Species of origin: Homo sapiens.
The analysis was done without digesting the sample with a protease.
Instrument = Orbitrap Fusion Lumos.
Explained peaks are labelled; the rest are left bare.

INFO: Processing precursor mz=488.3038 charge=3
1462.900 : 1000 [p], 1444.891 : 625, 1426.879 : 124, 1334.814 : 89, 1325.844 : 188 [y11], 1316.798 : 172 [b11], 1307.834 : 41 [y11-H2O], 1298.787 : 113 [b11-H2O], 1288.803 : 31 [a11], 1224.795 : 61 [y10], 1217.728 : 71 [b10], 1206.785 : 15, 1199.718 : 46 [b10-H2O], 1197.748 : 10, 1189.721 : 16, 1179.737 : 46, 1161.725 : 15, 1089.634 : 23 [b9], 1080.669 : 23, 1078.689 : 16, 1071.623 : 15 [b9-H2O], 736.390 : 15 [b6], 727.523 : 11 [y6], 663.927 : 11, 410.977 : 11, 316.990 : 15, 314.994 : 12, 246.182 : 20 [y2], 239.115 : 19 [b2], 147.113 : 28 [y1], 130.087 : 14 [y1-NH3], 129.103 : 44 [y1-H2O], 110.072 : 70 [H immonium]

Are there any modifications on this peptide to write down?
No modifications to list.

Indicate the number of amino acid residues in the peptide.
Residues: 12.

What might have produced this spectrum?
HTNNLRPKKKVK
Posterior probability: 99%

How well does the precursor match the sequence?
Expected m/z 488.3037; deviation +0.2 ppm.

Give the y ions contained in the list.
y1, y2, y6, y10 and y11.

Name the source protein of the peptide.
Ubiquitin-ribosomal protein eL40 fusion protein (UBA52, P62987), residues 117 to 128.

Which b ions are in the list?
b2, b6, b9, b10 and b11.